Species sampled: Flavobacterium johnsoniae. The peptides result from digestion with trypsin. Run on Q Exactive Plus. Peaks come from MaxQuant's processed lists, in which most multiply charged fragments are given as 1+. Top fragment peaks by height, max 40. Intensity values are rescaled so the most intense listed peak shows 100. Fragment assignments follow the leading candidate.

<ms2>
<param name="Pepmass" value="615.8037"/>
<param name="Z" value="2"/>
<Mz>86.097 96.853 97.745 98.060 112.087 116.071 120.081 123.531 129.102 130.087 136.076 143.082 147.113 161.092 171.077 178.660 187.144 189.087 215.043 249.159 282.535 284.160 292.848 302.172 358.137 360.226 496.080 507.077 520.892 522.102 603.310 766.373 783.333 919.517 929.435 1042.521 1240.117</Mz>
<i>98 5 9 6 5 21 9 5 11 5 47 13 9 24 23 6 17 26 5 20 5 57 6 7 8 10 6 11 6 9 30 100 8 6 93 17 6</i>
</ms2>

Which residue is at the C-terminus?
K, lysine.

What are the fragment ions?
Imm-L/I 86.10
y1-H2O 129.10
y1-NH3 130.09
Imm-Y 136.08
y1 147.11
a2 161.09
b2-H2O 171.08
b2 189.09
b3-H2O 284.16
b3 302.17
int NEN 358.14
y3 360.23
y5 603.31
y6 766.37
y7 929.44
y8 1042.52

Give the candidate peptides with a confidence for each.
STLYYNENVK
Assignment confidence: 99%

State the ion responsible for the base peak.
m/z 766.373, ion y6, the last 6 residues (YNENVK), charge 1+.

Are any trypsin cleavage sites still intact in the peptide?
None.

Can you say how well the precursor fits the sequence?
The theoretical value, m/z 615.8037, yields a relative error of 0.0 ppm.

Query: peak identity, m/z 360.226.
Ion y3 is the peak at m/z 360.226: the last 3 residues (NVK), charge 1+.